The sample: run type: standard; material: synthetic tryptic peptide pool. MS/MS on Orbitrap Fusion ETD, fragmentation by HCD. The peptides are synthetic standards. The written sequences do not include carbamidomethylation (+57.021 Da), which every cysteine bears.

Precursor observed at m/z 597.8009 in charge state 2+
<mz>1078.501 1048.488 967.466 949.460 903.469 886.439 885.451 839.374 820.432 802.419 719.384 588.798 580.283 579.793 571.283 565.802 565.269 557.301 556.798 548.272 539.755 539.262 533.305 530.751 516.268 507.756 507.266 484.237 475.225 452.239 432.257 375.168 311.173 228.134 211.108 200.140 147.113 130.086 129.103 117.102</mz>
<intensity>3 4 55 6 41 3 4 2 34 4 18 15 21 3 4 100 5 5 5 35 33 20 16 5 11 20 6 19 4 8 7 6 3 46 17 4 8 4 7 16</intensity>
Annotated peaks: 147.11 is y1 | 432.26 is y3 | 533.31 is y4 | 719.38 is y5 | 820.43 is y6 | 967.47 is y7 | 484.24 is y7++ | 548.27 is y8++ | 228.13 is b2 | 375.17 is b3 | 1048.49 is b8 | 129.10 is y1-H2O | 130.09 is y1-NH3 | 802.42 is y6-H2O | 903.47 is y7-CH4SO | 949.46 is y7-H2O | 452.24 is y7-CH4SO++ | 1078.50 is y8-NH3 | 516.27 is y8-CH4SO++ | 539.26 is y8-H2O++ | 539.76 is y8-NH3++ | 211.11 is b2-NH3 | 311.17 is b3-CH4SO | 200.14 is a2 | 565.80 is precursor-CH4SO++ | 588.80 is precursor-H2O++
Best match: VQM(ox)TWTREK [firm, 99%]
PTMs: oxidation on M3 | Formula: C51H83N15O16S | Error: +0.8 ppm | Intensity explained: 84% | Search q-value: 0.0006 | Neutral mass: 1193.587 Da | Order taken from the database: R7-E8